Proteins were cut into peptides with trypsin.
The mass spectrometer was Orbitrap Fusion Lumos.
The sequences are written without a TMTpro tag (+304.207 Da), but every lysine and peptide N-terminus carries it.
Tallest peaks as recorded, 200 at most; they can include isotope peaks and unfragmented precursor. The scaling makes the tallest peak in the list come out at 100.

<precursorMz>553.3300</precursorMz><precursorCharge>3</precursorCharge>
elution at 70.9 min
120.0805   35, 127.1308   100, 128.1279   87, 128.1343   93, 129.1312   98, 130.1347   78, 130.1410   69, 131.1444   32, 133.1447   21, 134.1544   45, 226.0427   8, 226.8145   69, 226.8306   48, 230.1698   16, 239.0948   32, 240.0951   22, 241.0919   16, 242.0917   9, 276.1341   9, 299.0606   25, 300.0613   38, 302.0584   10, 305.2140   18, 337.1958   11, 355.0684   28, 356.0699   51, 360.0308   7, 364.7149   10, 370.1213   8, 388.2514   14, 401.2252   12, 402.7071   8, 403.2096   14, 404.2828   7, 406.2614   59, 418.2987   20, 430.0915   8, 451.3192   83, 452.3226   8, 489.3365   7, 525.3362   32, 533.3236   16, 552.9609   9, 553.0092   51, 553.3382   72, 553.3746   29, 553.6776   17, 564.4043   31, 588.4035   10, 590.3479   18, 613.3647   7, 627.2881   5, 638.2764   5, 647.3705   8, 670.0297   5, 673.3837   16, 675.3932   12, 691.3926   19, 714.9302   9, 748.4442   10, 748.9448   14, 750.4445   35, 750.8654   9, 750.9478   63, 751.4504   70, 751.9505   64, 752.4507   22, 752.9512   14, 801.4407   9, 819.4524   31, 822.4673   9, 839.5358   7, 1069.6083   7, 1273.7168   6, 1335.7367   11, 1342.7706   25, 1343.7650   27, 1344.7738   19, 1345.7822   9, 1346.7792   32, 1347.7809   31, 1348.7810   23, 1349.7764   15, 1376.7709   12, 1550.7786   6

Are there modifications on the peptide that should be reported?
No, there is none to report.

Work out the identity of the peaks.
451.3192 (y1 +K), 564.4043 (y2 +L), 839.5358 (y4 +FQ), 418.2987 (b1 +L), 533.3236 (b2 +D), 590.3479 (b3 +G), 691.3926 (b4 +T), 819.4524 (b5 +Q), 673.3837 (b4-H2O), 801.4407 (b5-H2O), 120.0805 (immonium F), 305.2140 (intact tag), 127.1308 (reporter), 128.1279 (reporter), 128.1343 (reporter), 129.1312 (reporter), 130.1347 (reporter), 130.1410 (reporter), 131.1444 (reporter), 133.1447 (reporter), 134.1544 (reporter), 452.3226 (y1 13C)

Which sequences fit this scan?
{"LDGTQFQLK": "99%"}

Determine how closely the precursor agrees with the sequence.
Expected m/z 553.3305; deviation -0.9 ppm.

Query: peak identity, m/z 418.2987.
For m/z 418.2987, the assignment is b1: the first residue (L), charge 1+.

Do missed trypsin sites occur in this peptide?
No.

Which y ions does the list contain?
y1, y2 and y4.